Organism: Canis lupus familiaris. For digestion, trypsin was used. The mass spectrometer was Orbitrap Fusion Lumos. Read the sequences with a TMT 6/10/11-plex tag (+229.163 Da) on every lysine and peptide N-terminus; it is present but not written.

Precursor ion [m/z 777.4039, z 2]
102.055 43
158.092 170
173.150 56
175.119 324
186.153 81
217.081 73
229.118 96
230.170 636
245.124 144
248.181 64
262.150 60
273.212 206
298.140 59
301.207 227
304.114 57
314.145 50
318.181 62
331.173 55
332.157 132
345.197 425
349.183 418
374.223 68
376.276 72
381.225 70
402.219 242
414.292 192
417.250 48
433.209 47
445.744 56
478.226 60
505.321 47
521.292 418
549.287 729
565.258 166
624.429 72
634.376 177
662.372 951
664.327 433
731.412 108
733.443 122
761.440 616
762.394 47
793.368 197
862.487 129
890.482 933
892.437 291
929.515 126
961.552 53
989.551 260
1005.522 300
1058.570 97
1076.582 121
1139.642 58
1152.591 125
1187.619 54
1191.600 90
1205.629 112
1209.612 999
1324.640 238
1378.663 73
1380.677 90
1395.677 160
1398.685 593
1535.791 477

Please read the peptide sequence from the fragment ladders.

With m/z 777.4039 and charge 2+, the precursor has a neutral mass of 1552.793 Da.

y ladder, starting at 19.018 for water plus a proton, read from the C-terminus:
y1 175.119: +156.101 = R
y2 262.150: +87.031 = S
y3 349.183: +87.033 = S
y4 478.226: +129.043 = E
y5 565.258: +87.032 = S
y6 664.327: +99.069 = V
y7 793.368: +129.041 = E
y8 892.437: +99.069 = V
y9 1005.522: +113.085 = L/I
y10 1152.591: +147.069 = F
y11 1209.612: +57.021 = G
From the last y ion to the intact peptide (MH+): 344.19 = D with the terminal +229.16

b series from the N-terminal end, starting value H+ (1.007):
b1 345.197: +344.190 = D with the terminal +229.16
b2 402.219: +57.022 = G
b3 549.287: +147.068 = F
b4 662.372: +113.085 = L/I
b5 761.440: +99.068 = V
b6 890.482: +129.042 = E
b7 989.551: +99.069 = V
b8 1076.582: +87.031 = S
b9 1205.629: +129.047 = E
Between the last b ion and the whole peptide (MH+ - H2O): 330.16 = a gap of unknown composition

The sequence assigned to this spectrum is DGFLVEVSESSR, and its computed mass is 1552.794 Da. These steps cannot tell L from I.

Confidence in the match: 0.99
Peak labels: {"1209.612": "y11", "662.372": "b4", "890.482": "b6", "549.287": "b3", "230.170": "cleaved tag", "761.440": "b5", "664.327": "y6", "345.197": "b1", "521.292": "a3", "349.183": "y3", "175.119": "y1", "1005.522": "y9", "892.437": "y8", "989.551": "b7", "402.219": "b2", "793.368": "y7", "634.376": "a4", "158.092": "y1-NH3", "565.258": "y5", "245.124": "y2-NH3", "332.157": "y3-NH3", "862.487": "a6", "1152.591": "y10", "733.443": "a5", "1076.582": "b8", "1205.629": "b9", "1058.570": "b8-H2O", "229.118": "internal VE", "1191.600": "y11-H2O", "217.081": "internal SE", "374.223": "a2", "318.181": "internal GFL", "262.150": "y2", "478.226": "y4", "304.114": "internal SES", "331.173": "y3-H2O", "1187.619": "b9-H2O", "961.552": "a7", "417.250": "internal GFLV", "102.055": "E immonium"}